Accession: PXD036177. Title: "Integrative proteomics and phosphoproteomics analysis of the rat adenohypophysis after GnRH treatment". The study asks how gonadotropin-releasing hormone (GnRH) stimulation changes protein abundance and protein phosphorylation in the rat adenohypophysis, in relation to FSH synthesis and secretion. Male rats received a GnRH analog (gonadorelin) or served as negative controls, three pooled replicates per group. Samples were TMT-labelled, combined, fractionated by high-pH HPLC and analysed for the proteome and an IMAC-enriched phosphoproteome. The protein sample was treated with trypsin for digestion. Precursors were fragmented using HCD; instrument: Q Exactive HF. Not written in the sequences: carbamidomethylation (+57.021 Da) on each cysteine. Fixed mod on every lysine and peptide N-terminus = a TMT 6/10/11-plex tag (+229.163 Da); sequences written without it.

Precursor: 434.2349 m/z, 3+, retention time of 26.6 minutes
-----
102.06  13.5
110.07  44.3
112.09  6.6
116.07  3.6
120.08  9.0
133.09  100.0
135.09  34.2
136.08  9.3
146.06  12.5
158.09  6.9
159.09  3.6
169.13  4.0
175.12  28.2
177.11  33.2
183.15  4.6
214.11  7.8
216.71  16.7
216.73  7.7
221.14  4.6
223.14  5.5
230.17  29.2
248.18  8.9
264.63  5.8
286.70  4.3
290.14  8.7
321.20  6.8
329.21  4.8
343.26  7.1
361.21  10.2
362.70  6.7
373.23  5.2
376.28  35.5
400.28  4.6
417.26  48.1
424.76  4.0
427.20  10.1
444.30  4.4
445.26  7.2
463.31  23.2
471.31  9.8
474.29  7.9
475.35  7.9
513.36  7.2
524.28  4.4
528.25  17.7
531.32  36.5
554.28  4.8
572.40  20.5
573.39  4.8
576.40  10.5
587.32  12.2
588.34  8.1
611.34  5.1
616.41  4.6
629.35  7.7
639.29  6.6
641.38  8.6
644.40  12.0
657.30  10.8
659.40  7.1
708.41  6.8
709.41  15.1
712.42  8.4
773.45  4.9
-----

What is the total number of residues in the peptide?
It has 9 residues.

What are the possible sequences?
{"MLGLETHDR": "99%"}

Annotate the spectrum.
102.06  imm(E)
110.07  imm(H)
112.09  imm(R-NH3)
158.09  y1-NH3
175.12  y1
214.11  y3++
230.17  intact tag
264.63  y4++
290.14  y2
361.21  b1
427.20  y3
474.29  b2
528.25  y4
531.32  b3
616.41  a4
639.29  y5-H2O
644.40  b4
657.30  y5
773.45  b5

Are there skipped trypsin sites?
None present.

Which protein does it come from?
COP9 signalosome complex subunit 5 (Cops5, F7EUU4), residues 341 to 349.

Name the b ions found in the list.
b1, b2, b3, b4 and b5.